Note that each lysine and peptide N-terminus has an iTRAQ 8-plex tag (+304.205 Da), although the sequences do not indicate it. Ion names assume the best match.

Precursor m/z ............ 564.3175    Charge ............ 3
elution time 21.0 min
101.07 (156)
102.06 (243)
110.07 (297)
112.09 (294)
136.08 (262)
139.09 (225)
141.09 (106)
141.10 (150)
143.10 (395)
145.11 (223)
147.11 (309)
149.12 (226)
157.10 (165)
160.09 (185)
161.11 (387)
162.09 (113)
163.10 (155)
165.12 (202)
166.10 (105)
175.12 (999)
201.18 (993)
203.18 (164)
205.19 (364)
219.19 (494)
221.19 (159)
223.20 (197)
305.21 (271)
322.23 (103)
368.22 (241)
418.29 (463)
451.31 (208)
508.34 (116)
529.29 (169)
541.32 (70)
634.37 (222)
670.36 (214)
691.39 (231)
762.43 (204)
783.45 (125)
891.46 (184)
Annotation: 175.12 y1, 529.29 y9++, 418.29 b1, 634.37 b3, 691.39 b4, 762.43 b5, 891.46 b6, 541.32 y4-NH3, 670.36 y5-NH3, 783.45 y6-NH3, 102.06 Imm-E, 112.09 Imm-R-NH3, 305.21 whole tag
Shortlist: {"LTDGAELENLRR": "very strong, 99%"}
Chemical formula: C64[13C]7H123N22[15N]O24
Precursor error: -0.6 ppm
Matched intensity: 36%
Bonds covered: 6 of 11
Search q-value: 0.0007
Neutral mass: 1689.931 Da
Order not shown by the fragments: T2-D3, L7-R11

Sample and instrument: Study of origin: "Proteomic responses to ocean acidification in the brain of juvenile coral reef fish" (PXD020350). The sample was sourced from Acanthochromis polyacanthus. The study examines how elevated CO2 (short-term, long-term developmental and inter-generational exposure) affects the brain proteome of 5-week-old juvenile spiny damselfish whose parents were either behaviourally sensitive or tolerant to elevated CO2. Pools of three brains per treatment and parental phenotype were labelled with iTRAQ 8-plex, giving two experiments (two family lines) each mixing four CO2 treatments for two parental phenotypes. Digestion enzyme: trypsin. Instrument | Q Exactive HF.